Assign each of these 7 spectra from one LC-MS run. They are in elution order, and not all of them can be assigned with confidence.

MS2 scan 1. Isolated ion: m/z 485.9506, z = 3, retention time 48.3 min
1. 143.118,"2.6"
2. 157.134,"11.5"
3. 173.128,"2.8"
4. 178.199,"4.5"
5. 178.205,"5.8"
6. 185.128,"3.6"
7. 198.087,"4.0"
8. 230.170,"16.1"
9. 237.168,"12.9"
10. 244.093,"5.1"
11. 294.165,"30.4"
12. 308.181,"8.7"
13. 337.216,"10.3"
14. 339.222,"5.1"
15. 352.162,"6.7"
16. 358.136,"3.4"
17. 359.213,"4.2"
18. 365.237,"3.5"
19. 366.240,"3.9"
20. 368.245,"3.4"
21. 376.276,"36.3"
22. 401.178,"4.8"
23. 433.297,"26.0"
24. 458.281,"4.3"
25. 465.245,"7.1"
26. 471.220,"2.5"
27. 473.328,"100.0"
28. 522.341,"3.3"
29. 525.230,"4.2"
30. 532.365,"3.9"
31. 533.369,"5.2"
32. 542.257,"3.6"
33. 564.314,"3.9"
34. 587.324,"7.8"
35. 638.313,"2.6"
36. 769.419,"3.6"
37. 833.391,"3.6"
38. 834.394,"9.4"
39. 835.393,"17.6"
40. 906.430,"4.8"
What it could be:
#1 ALNEGGLQSIPK(tmt), probability 0.60
#2 something else, probability 0.40
Annotated peaks: 473.328 [y(2)], 376.276 [y(1)], 230.170 [cleaved tag], 237.168 [y(2)(2+)], 157.134 [a(2)], 244.093 [internal-NE], 525.230 [b(6)-17], 185.128 [b(2)], 542.257 [b(6)], 358.136 [internal-NEGG], 638.313 [b(7)-17]

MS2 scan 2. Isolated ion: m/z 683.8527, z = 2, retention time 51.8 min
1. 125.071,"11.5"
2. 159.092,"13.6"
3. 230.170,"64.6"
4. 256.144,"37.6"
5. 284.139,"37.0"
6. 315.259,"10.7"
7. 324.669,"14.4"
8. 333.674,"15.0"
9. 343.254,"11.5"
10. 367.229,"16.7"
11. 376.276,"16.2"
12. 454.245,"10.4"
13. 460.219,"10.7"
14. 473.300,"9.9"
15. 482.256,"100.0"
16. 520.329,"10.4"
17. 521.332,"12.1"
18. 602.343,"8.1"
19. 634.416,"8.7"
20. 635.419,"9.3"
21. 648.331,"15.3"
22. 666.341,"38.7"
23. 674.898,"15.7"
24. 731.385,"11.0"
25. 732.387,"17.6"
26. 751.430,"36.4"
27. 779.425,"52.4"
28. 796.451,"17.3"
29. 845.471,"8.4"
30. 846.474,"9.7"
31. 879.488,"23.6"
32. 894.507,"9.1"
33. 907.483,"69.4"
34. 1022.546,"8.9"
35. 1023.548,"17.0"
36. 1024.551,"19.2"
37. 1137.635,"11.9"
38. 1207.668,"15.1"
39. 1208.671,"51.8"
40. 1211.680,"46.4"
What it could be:
#1 (tmt)-HDPSLQPWSA, probability 0.99
Formula: C59[13C]4H92N15[15N]O18
Theoretical neutral mass: 1365.6880 Da
Bond coverage: 5 of 9
Specificity: one end was not made by the enzyme
Annotated peaks: 482.256 [b(2)], 907.483 [b(6)], 230.170 [cleaved tag], 779.425 [b(5)], 666.341 [b(4)], 751.430 [a(5)], 879.488 [a(6)], 367.229 [b(1)], 648.331 [b(4)-18], 159.092 [W immonium], 460.219 [y(4)], 454.245 [b(6)(2+)]

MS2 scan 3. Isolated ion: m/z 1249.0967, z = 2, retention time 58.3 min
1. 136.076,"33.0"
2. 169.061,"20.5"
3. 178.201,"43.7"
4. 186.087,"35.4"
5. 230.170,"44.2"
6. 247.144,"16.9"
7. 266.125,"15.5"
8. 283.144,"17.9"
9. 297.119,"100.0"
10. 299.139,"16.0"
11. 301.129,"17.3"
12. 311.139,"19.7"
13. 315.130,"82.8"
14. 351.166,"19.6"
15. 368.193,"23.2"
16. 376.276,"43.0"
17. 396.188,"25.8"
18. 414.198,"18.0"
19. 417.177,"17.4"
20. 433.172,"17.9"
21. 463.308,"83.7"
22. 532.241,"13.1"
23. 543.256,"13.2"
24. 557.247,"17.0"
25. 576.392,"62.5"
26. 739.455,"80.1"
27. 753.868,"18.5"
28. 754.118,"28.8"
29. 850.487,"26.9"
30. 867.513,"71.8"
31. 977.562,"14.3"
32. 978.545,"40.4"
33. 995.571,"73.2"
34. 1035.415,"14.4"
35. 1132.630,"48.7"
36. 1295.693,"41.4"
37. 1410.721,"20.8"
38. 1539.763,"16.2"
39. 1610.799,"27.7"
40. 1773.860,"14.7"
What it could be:
#1 EGQVFYYAEDYHQQYLSK(tmt), probability 0.99
Formula: C113[13C]4H162N25[15N]O35
Theoretical neutral mass: 2496.1800 Da
Bond coverage: 14 of 17
Annotated peaks: 297.119 [b(3)-18], 463.308 [y(2)], 315.130 [b(3)], 739.455 [y(4)], 995.571 [y(6)], 867.513 [y(5)], 576.392 [y(3)], 1132.630 [y(7)], 230.170 [cleaved tag], 376.276 [y(1)], 1295.693 [y(8)], 978.545 [y(6)-17], 186.087 [internal-GQ], 136.076 [Y immonium], 1610.799 [y(11)], 850.487 [y(5)-17], 396.188 [b(4)-18], 1410.721 [y(9)], 169.061 [b(2)-18], 311.139 [internal-FY], 414.198 [b(4)], 283.144 [internal-FY-28], 301.129 [internal-YH], 557.247 [internal-YHQQ], 247.144 [internal-VF], 1539.763 [y(10)], 266.125 [internal-HQ], 1773.860 [y(12)], 977.562 [y(6)-18], 543.256 [b(5)-18]

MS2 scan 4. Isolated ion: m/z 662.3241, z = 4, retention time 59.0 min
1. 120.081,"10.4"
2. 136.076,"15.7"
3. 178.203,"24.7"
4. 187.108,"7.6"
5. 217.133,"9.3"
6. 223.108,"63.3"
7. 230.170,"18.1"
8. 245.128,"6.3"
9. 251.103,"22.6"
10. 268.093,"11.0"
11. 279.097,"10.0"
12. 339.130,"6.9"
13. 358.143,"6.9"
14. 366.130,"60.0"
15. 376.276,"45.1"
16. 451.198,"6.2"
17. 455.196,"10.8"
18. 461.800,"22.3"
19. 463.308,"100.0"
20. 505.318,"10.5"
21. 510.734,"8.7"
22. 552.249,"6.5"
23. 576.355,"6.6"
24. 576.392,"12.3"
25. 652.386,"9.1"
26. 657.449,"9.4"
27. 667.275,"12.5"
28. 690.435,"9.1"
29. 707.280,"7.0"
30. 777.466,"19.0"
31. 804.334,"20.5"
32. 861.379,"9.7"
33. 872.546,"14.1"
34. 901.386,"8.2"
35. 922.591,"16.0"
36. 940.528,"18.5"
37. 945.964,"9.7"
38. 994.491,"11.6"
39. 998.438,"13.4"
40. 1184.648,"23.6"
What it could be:
#1 SYDVPPPPMEPDHPFYSNISK(tmt), probability 0.99
Formula: C119[13C]4H177N26[15N]O36S
Theoretical neutral mass: 2645.2675 Da
Bond coverage: 11 of 20
Annotated peaks: 463.308 [y(2)], 223.108 [a(2)], 366.130 [b(3)], 376.276 [y(1)], 1184.648 [y(8)], 251.103 [b(2)], 777.466 [y(5)], 940.528 [y(6)], 230.170 [cleaved tag], 136.076 [Y immonium], 667.275 [internal-PPMEPD], 576.392 [y(3)], 994.491 [y(15)(2+)], 455.196 [internal-PPME], 120.081 [F immonium], 279.097 [internal-YD], 945.964 [y(14)(2+)], 217.133 [internal-PF-28], 690.435 [y(4)], 707.280 [internal-PMEPDH], 358.143 [internal-PME], 552.249 [internal-PPPME], 245.128 [internal-PF]

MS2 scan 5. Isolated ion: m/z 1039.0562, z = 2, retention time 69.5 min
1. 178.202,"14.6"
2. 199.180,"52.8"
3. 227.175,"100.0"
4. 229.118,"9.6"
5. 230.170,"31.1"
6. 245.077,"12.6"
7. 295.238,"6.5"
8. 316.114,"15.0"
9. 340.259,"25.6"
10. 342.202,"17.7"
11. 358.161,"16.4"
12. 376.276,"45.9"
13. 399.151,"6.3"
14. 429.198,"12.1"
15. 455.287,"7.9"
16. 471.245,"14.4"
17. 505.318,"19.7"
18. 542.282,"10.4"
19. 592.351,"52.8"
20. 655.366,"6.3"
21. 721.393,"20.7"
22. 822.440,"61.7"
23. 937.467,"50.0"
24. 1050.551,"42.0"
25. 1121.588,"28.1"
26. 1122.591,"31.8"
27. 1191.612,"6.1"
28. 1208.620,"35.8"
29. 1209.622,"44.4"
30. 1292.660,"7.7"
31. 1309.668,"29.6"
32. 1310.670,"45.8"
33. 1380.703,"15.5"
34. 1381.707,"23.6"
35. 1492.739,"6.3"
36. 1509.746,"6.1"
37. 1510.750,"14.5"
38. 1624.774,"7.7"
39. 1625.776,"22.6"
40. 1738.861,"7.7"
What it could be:
#1 ILLLDEATSALDTESEK(tmt), probability 0.99
Formula: C87[13C]4H154N19[15N]O34
Theoretical neutral mass: 2076.1041 Da
Bond coverage: 15 of 16
Annotated peaks: 227.175 [b(2)], 822.440 [y(5)], 199.180 [a(2)], 592.351 [y(3)], 937.467 [y(6)], 376.276 [y(1)], 1310.670 [y(10) iso1], 1209.622 [y(9) iso1], 1050.551 [y(7)], 1208.620 [y(9)], 1122.591 [y(8) iso1], 230.170 [cleaved tag], 1309.668 [y(10)], 1121.588 [y(8)], 340.259 [b(3)], 1381.707 [y(11) iso1], 721.393 [y(4)], 505.318 [y(2)], 342.202 [internal-LLD], 358.161 [internal-LDE], 1380.703 [y(11)], 316.114 [internal-DEA], 471.245 [internal-LLDE], 245.077 [internal-DE], 429.198 [internal-LDEA], 229.118 [internal-LD], 455.287 [internal-LLLD], 1624.774 [y(13)], 1509.746 [y(12)]

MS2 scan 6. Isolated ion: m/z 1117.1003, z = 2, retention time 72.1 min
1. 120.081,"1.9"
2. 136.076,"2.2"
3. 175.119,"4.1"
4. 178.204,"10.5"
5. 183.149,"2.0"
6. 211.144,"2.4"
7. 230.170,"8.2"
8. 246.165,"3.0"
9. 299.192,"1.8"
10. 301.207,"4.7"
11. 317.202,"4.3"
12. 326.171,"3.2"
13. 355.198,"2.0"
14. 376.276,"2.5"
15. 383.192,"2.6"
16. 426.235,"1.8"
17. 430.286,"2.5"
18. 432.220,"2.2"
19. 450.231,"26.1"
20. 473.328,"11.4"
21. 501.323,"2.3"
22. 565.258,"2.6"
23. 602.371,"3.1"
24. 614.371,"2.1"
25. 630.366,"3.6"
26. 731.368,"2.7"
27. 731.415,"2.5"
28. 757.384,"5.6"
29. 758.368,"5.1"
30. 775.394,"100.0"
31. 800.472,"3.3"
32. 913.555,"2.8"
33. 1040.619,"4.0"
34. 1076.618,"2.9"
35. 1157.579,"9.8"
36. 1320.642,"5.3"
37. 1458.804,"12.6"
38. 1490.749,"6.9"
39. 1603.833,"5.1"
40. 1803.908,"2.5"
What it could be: unassigned

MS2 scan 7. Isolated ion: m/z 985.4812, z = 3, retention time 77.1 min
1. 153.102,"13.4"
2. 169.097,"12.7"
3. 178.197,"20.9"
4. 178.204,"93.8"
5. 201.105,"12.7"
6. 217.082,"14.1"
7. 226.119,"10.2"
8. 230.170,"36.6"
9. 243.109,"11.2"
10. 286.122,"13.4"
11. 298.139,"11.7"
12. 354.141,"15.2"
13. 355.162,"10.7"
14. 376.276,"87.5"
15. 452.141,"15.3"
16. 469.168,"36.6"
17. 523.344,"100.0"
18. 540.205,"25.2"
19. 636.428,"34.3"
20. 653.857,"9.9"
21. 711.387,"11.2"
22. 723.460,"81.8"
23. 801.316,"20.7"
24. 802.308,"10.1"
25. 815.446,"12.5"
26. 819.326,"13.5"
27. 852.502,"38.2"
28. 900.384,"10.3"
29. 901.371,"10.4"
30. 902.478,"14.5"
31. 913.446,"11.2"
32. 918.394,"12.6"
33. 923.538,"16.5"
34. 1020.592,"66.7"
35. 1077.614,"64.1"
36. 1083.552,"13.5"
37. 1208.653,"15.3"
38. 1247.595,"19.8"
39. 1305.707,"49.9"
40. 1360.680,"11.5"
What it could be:
#1 QNQDAFDVIITDSSDPMGPAESLFK(tmt), probability 0.99
Formula: C126[13C]4H201N30[15N]O45S
Theoretical neutral mass: 2953.4218 Da
Bond coverage: 13 of 24
Annotated peaks: 523.344 [y(2)], 376.276 [y(1)], 723.460 [y(4)], 1020.592 [y(7)], 1077.614 [y(8)], 1305.707 [y(10)], 852.502 [y(5)], 230.170 [cleaved tag], 469.168 [b(4)-17], 636.428 [y(3)], 540.205 [b(5)-17], 801.316 [b(7)-18], 923.538 [y(6)], 1208.653 [y(9)], 354.141 [b(3)-17], 217.082 [internal-TD], 819.326 [b(7)], 286.122 [internal-PMG], 169.097 [internal-PA], 918.394 [b(8)], 298.139 [internal-PAE], 243.109 [b(2)], 355.162 [internal-GPAE], 901.371 [b(8)-17], 900.384 [b(8)-18], 226.119 [internal-GPA]

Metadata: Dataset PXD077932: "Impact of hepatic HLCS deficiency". The sample under study is from Mus musculus. Sample details: run type: fraction series; material: liver; genotype: Hlcs floxed; time: 24 h fasted; tmt mix: eGFP-injected control and iCre-injected Hlcs liver knockout; fraction: 17. Proteins were digested with trypsin. Acquisition: HCD on Orbitrap Fusion Lumos.